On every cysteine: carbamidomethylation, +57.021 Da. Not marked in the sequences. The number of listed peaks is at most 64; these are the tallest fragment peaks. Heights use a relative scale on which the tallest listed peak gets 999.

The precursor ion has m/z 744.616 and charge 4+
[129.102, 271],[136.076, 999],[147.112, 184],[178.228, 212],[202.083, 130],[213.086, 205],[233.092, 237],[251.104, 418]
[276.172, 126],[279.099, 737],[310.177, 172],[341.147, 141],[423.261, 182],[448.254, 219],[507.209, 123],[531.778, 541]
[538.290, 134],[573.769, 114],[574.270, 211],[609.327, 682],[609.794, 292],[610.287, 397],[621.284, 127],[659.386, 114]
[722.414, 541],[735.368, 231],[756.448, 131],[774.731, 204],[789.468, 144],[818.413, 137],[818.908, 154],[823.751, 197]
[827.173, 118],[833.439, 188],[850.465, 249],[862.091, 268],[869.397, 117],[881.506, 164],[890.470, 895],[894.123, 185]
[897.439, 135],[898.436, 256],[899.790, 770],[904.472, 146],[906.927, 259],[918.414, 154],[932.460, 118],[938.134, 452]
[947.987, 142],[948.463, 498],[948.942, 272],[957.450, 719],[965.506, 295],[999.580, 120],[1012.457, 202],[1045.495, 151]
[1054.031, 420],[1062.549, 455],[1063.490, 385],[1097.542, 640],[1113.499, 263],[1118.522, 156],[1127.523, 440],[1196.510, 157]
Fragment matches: 129.102 (y1-H2O); 136.076 (immonium Y); 147.112 (y1); 213.086 (int PD); 251.104 (a2); 276.172 (int FK); 279.099 (b2); 310.177 (y2); 341.147 (int PDQ); 423.261 (y3); 507.209 (b4); 531.778 (y9++); 538.290 (y4); 609.327 (y5); 722.414 (y6); 774.731 (y20+++); 823.751 (y21+++); 833.439 (y7-NH3); 850.465 (y7); 862.091 (y22+++); 869.397 (b7); 890.470 (y15++); 899.790 (y23+++); 906.927 (b15++); 938.134 (y24+++); 947.987 (y16++); 948.463 (b8-H2O); 948.942 (b16-NH3++); 957.450 (b16++); 965.506 (y8); 1045.495 (y18-NH3++); 1054.031 (y18++); 1062.549 (y9); 1063.490 (b18++); 1097.542 (y19++); 1118.522 (b19-H2O++); 1127.523 (b19++); 1196.510 (b10)
Top candidate: YDLDFKSPDDPSRYITPDQLADLYK
Assignment confidence: 0.99
PTMs: none; Chemical formula: C135H199N31O45; Calculated mass: 2974.4236 Da; Explained intensity: 75%; Bonds covered: 19 of 24; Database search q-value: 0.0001; Species: Mus musculus; Residues whose order the peaks leave open: P8-D9, P11-I15

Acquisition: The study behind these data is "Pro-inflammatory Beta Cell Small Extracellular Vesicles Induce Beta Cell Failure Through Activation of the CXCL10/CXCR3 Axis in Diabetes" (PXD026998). Sample from Mus musculus. The sample was digested using trypsin. Instrument: Orbitrap Fusion Lumos, HCD.